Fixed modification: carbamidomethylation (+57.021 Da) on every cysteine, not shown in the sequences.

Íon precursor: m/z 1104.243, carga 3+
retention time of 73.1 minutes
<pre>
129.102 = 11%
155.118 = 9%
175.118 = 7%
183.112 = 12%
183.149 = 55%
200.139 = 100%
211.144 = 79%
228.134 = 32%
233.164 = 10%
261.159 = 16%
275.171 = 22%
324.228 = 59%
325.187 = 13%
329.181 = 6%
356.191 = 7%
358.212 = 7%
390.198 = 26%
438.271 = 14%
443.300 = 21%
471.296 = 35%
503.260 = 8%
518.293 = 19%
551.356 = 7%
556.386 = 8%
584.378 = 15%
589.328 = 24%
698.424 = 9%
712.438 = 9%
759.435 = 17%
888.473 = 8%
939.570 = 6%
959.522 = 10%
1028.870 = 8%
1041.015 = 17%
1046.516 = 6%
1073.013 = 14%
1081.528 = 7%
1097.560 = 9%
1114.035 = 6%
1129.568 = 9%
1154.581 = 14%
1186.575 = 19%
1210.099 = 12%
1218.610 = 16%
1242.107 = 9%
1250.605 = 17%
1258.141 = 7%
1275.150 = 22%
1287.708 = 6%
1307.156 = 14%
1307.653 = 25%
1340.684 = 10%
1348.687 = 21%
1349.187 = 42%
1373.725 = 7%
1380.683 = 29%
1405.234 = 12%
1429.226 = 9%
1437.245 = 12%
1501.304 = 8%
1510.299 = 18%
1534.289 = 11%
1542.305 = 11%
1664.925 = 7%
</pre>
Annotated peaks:
ion	m/z
y3	275.17
y4	390.20
y5	518.29
y6	589.33
y8	759.44
y9	888.47
y10	959.52
y13	1380.68
y20(2+)	1073.01
y21(2+)	1129.57
y22(2+)	1186.58
y23(2+)	1250.61
y24(2+)	1307.16
y26(2+)	1437.25
y28(2+)	1542.31
b2	228.13
b3	325.19
b4	438.27
b5	551.36
b6	698.42
b8	939.57
y1-H2O	129.10
y20-CH4SO(2+)	1041.02
y21-CH4SO(2+)	1097.56
y22-CH4SO(2+)	1154.58
y23-CH4SO(2+)	1218.61
y23-NH3(2+)	1242.11
y24-CH4SO(2+)	1275.15
y26-CH4SO(2+)	1405.23
y28-CH4SO(2+)	1510.30
a2	200.14
internal IPL	324.23
internal NIT	329.18
internal LQN	356.19
internal PLLF	471.30
internal FLQN	503.26
internal PLLFL	584.38
internal PLLFLQ	712.44
y24(2+) M+1	1307.65
Best candidate: NIPLLFLQNITGFM[Oxidation]VGREYEAEGIAKDGAK
Probability: 0.99
Mods: oxidation on M14 | Chemical formula: C149H236N38O45S | Calculated mass: 3309.7067 Da | Matched intensity: 65% | Bond coverage: 17 of 29 | Protein match: Methylcrotonoyl-CoA carboxylase beta chain, mitochondrial (MCCC2, Q9HCC0) | Species: Homo sapiens | Residues whose order the peaks leave open: N1-I2, T11-R17, E18-E20, G23-I24, G28-K30

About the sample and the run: The sample was sourced from Homo sapiens. Experimental condition: clinical group: histologically normal; time: fetal; material: ovary; extract: basic reversed-phase peptide fractionation; method: basic reversed-phase fractionation, LTQ Orbitrap Elite; fraction: 04. The peptides result from digestion with trypsin. Fragment ions were generated by HCD.